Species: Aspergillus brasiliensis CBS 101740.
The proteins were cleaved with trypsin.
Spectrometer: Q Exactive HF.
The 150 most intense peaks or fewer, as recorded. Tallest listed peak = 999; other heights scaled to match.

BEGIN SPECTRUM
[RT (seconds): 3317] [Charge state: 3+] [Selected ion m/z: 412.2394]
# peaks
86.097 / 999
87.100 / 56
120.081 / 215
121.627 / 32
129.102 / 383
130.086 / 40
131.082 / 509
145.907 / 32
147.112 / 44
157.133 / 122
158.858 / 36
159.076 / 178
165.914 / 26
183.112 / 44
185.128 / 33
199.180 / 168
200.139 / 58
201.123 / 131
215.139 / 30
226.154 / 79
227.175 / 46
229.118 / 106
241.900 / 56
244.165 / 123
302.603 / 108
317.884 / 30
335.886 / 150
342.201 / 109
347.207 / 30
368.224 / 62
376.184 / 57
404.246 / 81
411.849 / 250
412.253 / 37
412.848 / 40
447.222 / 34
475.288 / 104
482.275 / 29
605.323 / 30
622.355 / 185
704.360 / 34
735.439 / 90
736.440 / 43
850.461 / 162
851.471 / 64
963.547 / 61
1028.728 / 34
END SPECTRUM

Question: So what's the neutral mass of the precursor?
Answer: Neutral mass = 3 × (m/z − 1.00728) = 1233.696 Da.

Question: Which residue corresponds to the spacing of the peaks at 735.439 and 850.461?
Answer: Here the gap is 115.022, a match for aspartate (D) with its residue mass of 115.027.

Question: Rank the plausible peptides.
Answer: SAILDIFAKEK
Confidence: near certain

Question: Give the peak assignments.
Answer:
147.112 y1
404.246 y3
475.288 y4
622.355 y5
735.439 y6
368.224 y6^2+
850.461 y7
963.547 y8
482.275 y8^2+
159.076 b2
129.102 y1-H2O
130.086 y1-NH3
605.323 y5-NH3
131.082 a2
244.165 a3
157.133 AI-CO internal
185.128 AI internal
199.180 IL-CO internal
200.139 AK internal
201.123 LD-CO internal
227.175 IL internal
229.118 LD internal
342.201 ILD internal
347.207 FAK internal
376.184 DIF internal
447.222 DIFA internal
86.097 immonium L/I
120.081 immonium F
87.100 immonium L/I isotope
736.440 y6 isotope
851.471 y7 isotope

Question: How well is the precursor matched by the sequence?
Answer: Using the theoretical m/z of 412.2396, one obtains an error of -0.4 ppm.

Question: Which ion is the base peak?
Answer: m/z 86.097 is labelled immonium L/I, which refers to the immonium ion of leucine or isoleucine.